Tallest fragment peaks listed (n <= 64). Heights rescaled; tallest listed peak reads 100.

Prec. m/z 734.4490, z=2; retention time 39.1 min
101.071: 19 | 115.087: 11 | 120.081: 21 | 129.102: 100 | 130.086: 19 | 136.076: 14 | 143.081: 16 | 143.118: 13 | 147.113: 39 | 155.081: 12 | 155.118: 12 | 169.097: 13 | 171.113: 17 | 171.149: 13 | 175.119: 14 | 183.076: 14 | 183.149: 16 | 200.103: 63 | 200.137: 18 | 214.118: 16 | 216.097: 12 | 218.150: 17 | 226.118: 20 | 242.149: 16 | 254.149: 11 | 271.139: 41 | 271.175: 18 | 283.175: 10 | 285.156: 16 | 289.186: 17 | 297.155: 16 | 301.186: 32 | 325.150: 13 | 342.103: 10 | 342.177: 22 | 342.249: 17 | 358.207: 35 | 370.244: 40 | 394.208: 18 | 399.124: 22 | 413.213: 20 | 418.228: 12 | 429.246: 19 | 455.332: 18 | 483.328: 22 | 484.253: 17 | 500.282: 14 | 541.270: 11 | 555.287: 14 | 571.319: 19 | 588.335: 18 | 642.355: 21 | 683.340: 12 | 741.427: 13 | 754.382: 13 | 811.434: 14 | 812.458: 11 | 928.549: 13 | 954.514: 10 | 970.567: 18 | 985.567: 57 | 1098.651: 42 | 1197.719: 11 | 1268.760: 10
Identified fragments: y1-H2O at 129.102 | y11 at 985.567 | y12 at 1098.651 | b4 at 370.244 | y1 at 147.113 | b5 at 483.328 | y1-NH3 at 130.086 | b2 at 200.137 | y6 at 588.335 | b3 at 271.175 | a5 at 455.332 | a4 at 342.249 | y2 at 218.150 | y3 at 289.186 | AAV internal at 242.149 | IGGG internal at 285.156 | y10 at 928.549 | y4 at 418.228 | b3-NH3 at 254.149 | y13 at 1197.719 | y14 at 1268.760
Possible peptides:
- KAAVIGGGLLGLEAAK 0.99
Monoisotopic mass: 1466.8821 Da | Precursor mass error: +0.9 ppm | Bond coverage: 10 of 15 | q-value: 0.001

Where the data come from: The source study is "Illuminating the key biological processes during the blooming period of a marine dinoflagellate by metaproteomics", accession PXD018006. The material is from Prorocentrum donghaiense. Conditions of this sample: material: cells (field phytoplankton); setting: coastal sea, dinoflagellate bloom area; extract: tryptic peptides, high-pH reversed-phase fraction. Cleaved with trypsin. Fragment spectra were generated by HCD and measured on Q Exactive HF.